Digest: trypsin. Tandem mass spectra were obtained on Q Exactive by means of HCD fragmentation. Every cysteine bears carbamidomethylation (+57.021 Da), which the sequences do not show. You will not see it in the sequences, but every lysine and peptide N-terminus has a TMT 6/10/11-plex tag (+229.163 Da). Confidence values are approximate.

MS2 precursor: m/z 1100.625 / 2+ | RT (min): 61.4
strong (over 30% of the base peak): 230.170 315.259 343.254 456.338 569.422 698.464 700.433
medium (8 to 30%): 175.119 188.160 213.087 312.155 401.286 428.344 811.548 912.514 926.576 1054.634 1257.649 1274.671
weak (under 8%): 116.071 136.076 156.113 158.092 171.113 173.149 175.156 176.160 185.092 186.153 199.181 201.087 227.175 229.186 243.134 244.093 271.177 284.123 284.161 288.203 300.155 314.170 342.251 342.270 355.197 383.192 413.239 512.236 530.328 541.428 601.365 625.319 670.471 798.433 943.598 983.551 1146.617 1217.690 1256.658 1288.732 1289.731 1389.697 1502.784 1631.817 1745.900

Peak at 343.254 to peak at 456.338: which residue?
The separation is 113.084, consistent with leucine or isoleucine (L/I) at residue mass 113.084.

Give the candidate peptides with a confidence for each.
LLLELDQYAPDVAELIR (confident)

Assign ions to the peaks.
m/z 175.119: y1
m/z 288.203: y2
m/z 401.286: y3
m/z 530.328: y4
m/z 601.365: y5
m/z 700.433: y6
m/z 912.514: y8
m/z 983.551: y9
m/z 1146.617: y10
m/z 1274.671: y11
m/z 1389.697: y12
m/z 1502.784: y13
m/z 1631.817: y14
m/z 343.254: b1
m/z 456.338: b2
m/z 569.422: b3
m/z 698.464: b4
m/z 811.548: b5
m/z 926.576: b6
m/z 1054.634: b7
m/z 1217.690: b8
m/z 1288.732: b9
m/z 158.092: y1-NH3
m/z 271.177: y2-NH3
m/z 798.433: y7-NH3
m/z 1256.658: y11-H2O
m/z 1257.649: y11-NH3
m/z 315.259: a1
m/z 428.344: a2
m/z 541.428: a3
m/z 670.471: a4
m/z 171.113: VA internal
m/z 185.092: PD-CO internal
m/z 199.181: LL-CO internal
m/z 201.087: AE internal
m/z 213.087: PD internal
m/z 227.175: LL internal
m/z 243.134: LE internal
m/z 244.093: DQ internal
m/z 284.123: APD internal
m/z 300.155: VAE internal
m/z 312.155: PDV internal
m/z 314.170: AEL internal
m/z 383.192: APDV internal
m/z 413.239: VAEL internal
m/z 512.236: PDVAE internal
m/z 625.319: PDVAEL internal
m/z 136.076: imm. Y
m/z 230.170: whole tag
m/z 1289.731: b9 13C